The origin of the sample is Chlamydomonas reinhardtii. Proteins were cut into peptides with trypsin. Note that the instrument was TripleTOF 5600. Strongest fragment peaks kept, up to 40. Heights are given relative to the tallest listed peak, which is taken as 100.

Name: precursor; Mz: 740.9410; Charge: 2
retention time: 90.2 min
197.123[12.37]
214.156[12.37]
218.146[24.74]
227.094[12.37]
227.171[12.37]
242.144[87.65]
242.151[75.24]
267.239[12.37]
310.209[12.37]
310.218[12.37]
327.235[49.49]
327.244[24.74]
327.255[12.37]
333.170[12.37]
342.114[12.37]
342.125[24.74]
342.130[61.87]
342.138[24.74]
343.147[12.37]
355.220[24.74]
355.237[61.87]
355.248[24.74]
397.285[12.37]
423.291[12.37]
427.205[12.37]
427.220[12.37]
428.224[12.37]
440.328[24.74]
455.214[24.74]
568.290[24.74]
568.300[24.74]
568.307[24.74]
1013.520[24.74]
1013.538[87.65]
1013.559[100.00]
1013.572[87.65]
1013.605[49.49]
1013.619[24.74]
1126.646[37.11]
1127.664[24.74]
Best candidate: AGLILPEDILIDAK
Estimated confidence: very likely
Molecular formula: C68H117N15O21; Monoisotopic mass: 1479.8548 Da; Residues the ladder does not order: A1-L3, P6-K14
Peak annotations:
mz,ion
1013.559,y9
1126.646,y10
242.151,b3
355.237,b4
214.156,a3
342.130,int PED
397.285,int GLIL
455.214,int LPED
568.300,int PEDIL